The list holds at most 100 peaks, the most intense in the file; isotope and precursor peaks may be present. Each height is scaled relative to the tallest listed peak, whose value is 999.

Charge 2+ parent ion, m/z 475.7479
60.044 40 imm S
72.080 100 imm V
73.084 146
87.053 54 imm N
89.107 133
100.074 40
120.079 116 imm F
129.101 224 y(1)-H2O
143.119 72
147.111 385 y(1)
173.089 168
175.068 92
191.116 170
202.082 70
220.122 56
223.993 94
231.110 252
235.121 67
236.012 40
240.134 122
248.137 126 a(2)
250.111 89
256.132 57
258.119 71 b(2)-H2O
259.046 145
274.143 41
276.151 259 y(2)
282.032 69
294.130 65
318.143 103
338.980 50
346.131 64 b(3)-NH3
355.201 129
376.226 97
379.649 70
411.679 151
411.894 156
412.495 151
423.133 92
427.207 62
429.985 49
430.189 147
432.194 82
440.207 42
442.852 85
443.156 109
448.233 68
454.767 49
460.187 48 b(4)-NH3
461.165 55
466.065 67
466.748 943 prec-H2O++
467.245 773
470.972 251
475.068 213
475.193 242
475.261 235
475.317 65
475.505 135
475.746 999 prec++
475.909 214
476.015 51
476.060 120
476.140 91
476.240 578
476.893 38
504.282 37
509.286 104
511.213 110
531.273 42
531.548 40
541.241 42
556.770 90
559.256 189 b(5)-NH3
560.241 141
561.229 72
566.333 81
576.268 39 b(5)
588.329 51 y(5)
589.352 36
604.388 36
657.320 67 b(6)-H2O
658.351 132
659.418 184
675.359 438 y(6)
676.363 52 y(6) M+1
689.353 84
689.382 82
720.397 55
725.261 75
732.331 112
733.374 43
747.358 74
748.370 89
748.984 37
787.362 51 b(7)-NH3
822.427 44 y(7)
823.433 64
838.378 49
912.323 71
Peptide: QFSNVVEK [0.90]
Chemical formula: C42H67N11O14 | Calculated monoisotopic mass: 949.4869 Da | Precursor error: -5.9 ppm | Cleavages seen: 6 of 7 | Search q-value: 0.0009 | Protein: EF-hand domain-containing protein (L484_024582, W9S6W9) | Precursor neutral mass: 949.481 Da | Stretches of unproven order: N4-V5

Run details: Sample from Morus alba. Cleavage enzyme: trypsin. MS2 spectra: CID, acquired on 6550 iFunnel Q-TOF LC/MS.